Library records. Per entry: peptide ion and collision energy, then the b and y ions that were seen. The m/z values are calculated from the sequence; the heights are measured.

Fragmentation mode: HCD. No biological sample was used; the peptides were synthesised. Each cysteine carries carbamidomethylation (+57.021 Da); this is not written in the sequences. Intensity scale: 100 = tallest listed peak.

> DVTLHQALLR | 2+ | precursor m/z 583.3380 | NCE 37
175.119 31 y1
215.103 54 b2
288.203 8 y2
316.150 36 b3
369.224 77 y6^2+
401.287 9 y3
425.767 9 y7^2+
429.234 1 b4
472.324 43 y4
476.290 11 y8^2+
525.825 3 y9^2+
566.293 5 b5
600.383 87 y5
694.352 4 b6
737.442 100 y6
765.389 5 b7
850.526 28 y7
878.473 2 b8
951.573 32 y8

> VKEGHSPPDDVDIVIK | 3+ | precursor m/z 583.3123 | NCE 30
147.113 17 y1
228.171 8 b2
260.197 16 y2
276.150 2 b5^2+
319.666 6 b6^2+
357.213 3 b3
359.265 6 y3
368.193 6 b7^2+
416.719 3 b8^2+
472.349 12 y4
474.233 6 b9^2+
507.279 11 y9^2+
531.746 6 b10^2+
551.294 13 b5
555.806 100 y10^2+
581.280 3 b11^2+
587.376 12 y5
599.322 4 y11^2+
638.326 29 b6
638.794 21 b12^2+
667.851 3 y12^2+
686.445 7 y6
695.336 16 b13^2+
696.362 4 y13^2+
735.378 2 b7
744.870 7 b14^2+
760.883 27 y14^2+
801.472 11 y7
824.931 24 y15^2+
916.499 11 y8
1013.551 31 y9
1062.485 2 b10
1110.604 25 y10
1197.636 6 y11
1276.580 3 b12
1389.664 1 b13

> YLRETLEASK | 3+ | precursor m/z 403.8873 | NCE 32
147.113 56 y1
234.145 55 y2
305.182 46 y3
389.203 6 y7^2+
434.225 56 y4
467.254 37 y8^2+
523.796 100 y9^2+
547.309 24 y5
562.298 7 b4
663.346 41 b5
776.430 13 b6

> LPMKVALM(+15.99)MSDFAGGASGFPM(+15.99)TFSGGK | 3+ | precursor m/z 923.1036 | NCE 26
147.113 20 y1
211.144 16 b2
261.156 14 y3
348.188 26 y4
420.700 37 y8^2+
495.256 13 y5
596.304 12 y6
617.306 23 b11^2+
640.385 10 b6
690.840 5 b12^2+
726.358 8 b13^2+
753.469 11 b7
818.898 6 b16^2+
840.392 100 y8
987.460 13 y9
1012.986 12 b20^2+
1044.482 36 y10
1131.514 48 y11
1202.551 6 y12
1233.604 16 b11
1259.573 12 y13
1316.594 38 y14
1380.672 6 b12
1387.631 14 y15
1451.709 10 b13

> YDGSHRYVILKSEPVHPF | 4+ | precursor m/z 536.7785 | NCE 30
166.086 8 y1
263.139 100 y2
279.098 15 b2
298.663 7 y5^2+
336.119 2 b3
358.659 3 b6^2+
400.198 7 y3
440.191 4 b7^2+
470.748 5 y8^2+
489.725 9 b8^2+
499.266 1 y4
516.932 3 b13^3+
527.290 3 y9^2+
528.968 1 y13^3+
546.267 10 b9^2+
549.283 2 b14^3+
574.654 3 y14^3+
582.305 1 b15^3+
583.832 2 y10^2+
596.319 21 y5
602.809 6 b10^2+
603.665 4 y15^3+
622.672 32 y16^3+
627.992 7 b16^3+
633.366 1 y11^2+
660.343 1 b17^3+
661.015 36 y17^3+
666.857 2 b11^2+
710.373 1 b12^2+
716.311 1 b6
725.362 3 y6
774.894 2 b13^2+
812.394 14 y7
823.420 1 b14^2+
861.478 2 y14^2+
872.954 5 b15^2+
940.489 4 y8
941.484 2 b16^2+
978.443 2 b8
1053.573 2 y9
1091.527 3 b9
1166.657 1 y10
1204.611 3 b10

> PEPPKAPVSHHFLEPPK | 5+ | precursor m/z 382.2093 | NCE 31
147.113 30 y1
171.113 11 y3^2+
227.103 61 b2
244.166 100 y2
275.155 3 b5^2+
310.674 11 b6^2+
324.155 8 b3
341.218 82 y3
359.200 6 b7^2+
393.209 17 b11^3+
408.734 6 b8^2+
421.208 6 b4
434.240 2 y7^2+
442.231 8 b12^3+
452.250 20 b9^2+
470.261 3 y4
479.926 2 b13^3+
502.769 2 y8^2+
520.780 11 b10^2+
549.303 4 b5
583.345 1 y5
589.309 15 b11^2+
620.340 8 b6
662.844 2 b12^2+
717.393 4 b7
730.413 2 y6
816.461 3 b8
867.472 3 y7
903.493 1 b9
1040.552 5 b10

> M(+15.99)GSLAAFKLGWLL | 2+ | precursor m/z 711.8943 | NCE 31
132.102 7 y1
205.064 100 b2
245.186 28 y2
292.096 49 b3
405.180 10 b4
431.265 2 y3
468.255 1 b9^2+
476.217 13 b5
488.287 1 y4
496.765 1 b10^2+
547.254 7 b6
589.805 3 b11^2+
601.371 4 y5
646.347 3 b12^2+
694.323 4 b7
729.466 13 y6
822.418 1 b8
876.534 17 y7
935.502 3 b9
947.571 22 y8
992.523 6 b10
1018.608 19 y9
1131.693 8 y10
1178.603 7 b11
1218.724 3 y11
1275.746 2 y12
1291.687 1 b12

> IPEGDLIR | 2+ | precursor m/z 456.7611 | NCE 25
175.119 1 y1
211.144 2 b2
288.203 1 y2
340.187 1 b3
351.693 1 y6^2+
397.208 1 b4
400.219 100 y7^2+
401.287 1 y3
512.235 1 b5
516.314 1 y4
573.336 7 y5
625.319 1 b6
702.378 10 y6
738.403 1 b7
799.431 12 y7

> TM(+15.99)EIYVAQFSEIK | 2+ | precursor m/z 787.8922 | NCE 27
147.113 7 y1
249.090 48 b2
260.197 7 y2
378.133 60 b3
389.239 3 y3
476.271 9 y4
491.217 37 b4
623.340 13 y5
654.280 12 b5
737.368 3 y12^2+
753.349 9 b6
822.436 57 y7
824.386 4 b7
921.504 48 y8
952.444 2 b8
1084.567 100 y9
1099.513 2 b9
1197.651 28 y10
1326.694 46 y11